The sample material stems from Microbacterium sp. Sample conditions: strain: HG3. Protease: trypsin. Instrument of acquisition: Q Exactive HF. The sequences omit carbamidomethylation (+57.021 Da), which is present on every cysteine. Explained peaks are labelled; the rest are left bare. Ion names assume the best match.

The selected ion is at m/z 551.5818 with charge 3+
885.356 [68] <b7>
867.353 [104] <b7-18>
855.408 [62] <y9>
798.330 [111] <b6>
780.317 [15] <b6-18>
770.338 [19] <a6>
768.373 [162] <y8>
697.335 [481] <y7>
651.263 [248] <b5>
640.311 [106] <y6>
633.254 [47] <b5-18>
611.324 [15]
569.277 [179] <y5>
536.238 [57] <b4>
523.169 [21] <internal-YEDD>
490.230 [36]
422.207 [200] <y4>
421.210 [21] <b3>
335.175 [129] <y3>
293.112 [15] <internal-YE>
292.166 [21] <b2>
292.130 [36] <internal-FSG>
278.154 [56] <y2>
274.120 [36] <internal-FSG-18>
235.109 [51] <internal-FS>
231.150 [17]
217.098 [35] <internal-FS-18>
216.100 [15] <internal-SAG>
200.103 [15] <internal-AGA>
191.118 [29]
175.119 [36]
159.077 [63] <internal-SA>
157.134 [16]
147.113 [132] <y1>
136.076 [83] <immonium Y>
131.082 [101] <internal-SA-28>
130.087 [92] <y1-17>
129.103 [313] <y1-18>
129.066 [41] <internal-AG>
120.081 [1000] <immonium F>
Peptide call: KYEDDFSAGAFSGMK
How sure: 99%
Close rivals: none found
Calculated mass: 1651.7188 Da; Mass error: +2.9 ppm; Intensity explained: 97%; Cleavages seen: 13 of 14; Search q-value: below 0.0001; Observed mass: 1651.724 Da; Order taken from the database: K1-Y2